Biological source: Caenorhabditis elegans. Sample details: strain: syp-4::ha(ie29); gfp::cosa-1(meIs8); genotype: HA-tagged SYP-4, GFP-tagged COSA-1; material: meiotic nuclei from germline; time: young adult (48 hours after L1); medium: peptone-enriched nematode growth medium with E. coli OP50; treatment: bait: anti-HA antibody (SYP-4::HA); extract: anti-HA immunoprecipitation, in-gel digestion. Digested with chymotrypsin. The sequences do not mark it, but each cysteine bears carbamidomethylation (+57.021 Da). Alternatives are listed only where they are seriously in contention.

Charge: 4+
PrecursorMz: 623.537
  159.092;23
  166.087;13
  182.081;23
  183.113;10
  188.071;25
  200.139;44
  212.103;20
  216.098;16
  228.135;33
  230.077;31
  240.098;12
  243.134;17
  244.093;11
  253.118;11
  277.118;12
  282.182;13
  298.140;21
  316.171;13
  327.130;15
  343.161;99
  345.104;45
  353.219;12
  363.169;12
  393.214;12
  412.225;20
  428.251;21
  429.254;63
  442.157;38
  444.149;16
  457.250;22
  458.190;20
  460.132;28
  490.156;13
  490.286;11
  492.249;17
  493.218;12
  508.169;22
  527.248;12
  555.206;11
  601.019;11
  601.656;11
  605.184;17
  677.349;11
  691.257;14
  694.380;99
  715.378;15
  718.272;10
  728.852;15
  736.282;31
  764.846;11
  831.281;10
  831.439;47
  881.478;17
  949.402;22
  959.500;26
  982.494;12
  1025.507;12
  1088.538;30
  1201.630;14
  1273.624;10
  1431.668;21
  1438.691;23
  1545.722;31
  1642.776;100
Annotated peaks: y(5)+ 694.380, y(6)+ +H 831.439, y(7)+ +Q 959.500, y(8)+ +E 1088.538, y(9)+ +I 1201.630, y(11)+ +DD 1431.668, y(12)+ +N 1545.722, y(13)+ +P 1642.776, b(5)+ 508.169, b(7)+ +DL 736.282, y(5)-NH3+ 677.349, y(12)-NH3++ 764.846, b(5)-H2O+ 490.156, b(6)-H2O+ 605.184, b(7)-H2O+ 718.272, internal DGG 230.077, internal PND 327.130, internal NDD 345.104, internal PNDD 442.157, internal NDDI 458.190, internal HPRV 490.286, immonium W 159.092
First choice: YDGGDDLIPNDDIEQHPRVHW, probability 0.99
Modifications: none; Matched intensity: 45%; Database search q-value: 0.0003; Protein match: P-type domain-containing protein (aagr-1, Q19004); Organism: Caenorhabditis elegans